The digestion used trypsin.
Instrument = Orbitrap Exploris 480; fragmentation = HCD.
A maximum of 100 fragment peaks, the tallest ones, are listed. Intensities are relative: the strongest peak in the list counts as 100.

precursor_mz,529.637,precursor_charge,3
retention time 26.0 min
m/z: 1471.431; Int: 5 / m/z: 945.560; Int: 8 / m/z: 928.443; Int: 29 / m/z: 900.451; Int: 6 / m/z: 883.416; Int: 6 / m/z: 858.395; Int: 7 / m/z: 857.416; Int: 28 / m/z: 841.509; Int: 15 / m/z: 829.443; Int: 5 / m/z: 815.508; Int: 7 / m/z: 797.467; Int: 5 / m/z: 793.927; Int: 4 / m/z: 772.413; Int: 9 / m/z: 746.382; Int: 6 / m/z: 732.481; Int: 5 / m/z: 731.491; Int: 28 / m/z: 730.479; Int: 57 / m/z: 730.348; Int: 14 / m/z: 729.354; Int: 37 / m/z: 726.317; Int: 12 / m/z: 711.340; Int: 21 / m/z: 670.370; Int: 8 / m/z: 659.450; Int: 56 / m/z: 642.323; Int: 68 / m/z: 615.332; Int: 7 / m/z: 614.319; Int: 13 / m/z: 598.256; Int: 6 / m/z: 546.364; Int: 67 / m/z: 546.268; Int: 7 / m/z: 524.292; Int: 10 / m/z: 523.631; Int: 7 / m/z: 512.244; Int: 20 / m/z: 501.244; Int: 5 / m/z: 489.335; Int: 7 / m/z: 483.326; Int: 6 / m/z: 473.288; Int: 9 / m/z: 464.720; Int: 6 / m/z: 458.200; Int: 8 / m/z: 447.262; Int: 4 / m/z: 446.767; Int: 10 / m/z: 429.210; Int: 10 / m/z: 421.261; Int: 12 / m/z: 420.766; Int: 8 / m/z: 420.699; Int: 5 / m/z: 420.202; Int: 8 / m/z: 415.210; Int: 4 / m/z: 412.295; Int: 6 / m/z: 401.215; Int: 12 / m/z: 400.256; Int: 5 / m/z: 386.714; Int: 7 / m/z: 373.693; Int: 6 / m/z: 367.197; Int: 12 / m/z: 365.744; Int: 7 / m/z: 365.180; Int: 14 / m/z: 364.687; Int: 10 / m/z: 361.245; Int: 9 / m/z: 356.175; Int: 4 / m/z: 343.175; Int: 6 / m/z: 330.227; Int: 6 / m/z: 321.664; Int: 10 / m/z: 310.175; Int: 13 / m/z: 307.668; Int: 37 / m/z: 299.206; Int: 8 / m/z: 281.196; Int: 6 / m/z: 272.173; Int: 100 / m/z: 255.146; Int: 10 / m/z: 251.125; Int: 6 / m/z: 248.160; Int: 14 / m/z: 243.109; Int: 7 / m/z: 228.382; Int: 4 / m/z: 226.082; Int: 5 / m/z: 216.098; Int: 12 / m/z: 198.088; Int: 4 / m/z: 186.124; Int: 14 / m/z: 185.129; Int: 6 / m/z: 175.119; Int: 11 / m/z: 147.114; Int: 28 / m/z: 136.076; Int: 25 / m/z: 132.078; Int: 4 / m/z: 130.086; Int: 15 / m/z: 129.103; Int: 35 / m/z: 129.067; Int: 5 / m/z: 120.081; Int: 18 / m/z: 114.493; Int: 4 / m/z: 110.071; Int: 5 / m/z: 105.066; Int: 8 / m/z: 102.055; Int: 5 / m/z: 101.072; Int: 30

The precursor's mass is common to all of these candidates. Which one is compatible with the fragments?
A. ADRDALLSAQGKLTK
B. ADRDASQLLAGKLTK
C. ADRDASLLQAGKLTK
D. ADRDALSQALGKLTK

Option D: ADRDALSQALGKLTK.

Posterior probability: 99%
Assigned peaks:
| m/z | ion |
|---|---|
| 101.072 | Imm-Q |
| 129.103 | y1-H2O |
| 130.086 | y1-NH3 |
| 147.114 | y1 |
| 185.129 | int AL |
| 186.124 | int GK |
| 198.088 | int SQ-H2O |
| 216.098 | int SQ |
| 248.160 | y2 |
| 299.206 | int LGK |
| 321.664 | b6 2+ |
| 330.227 | y6 2+ |
| 343.175 | b3 |
| 356.175 | b7-H2O 2+ |
| 361.245 | y3 |
| 365.180 | b7 2+ |
| 365.744 | y7 2+ |
| 400.256 | int GKLT |
| 412.295 | int LGKL |
| 420.202 | b8-H2O 2+ |
| 420.699 | b8-NH3 2+ |
| 420.766 | y8-H2O 2+ |
| 421.261 | y8-NH3 2+ |
| 429.210 | b8 2+ |
| 458.200 | b4 |
| 464.720 | b9 2+ |
| 473.288 | y9 2+ |
| 489.335 | y4 |
| 523.631 | parent-H2O 3+ |
| 546.364 | y5 |
| 642.323 | b6 |
| 659.450 | y6 |
| 670.370 | b13 2+ |
| 711.340 | b7-H2O |
| 729.354 | b7 |
| 730.479 | y7 |
| 841.509 | y8-NH3 |
| 857.416 | b8 |
| 900.451 | a9 |
| 928.443 | b9 |
| 945.560 | y9 |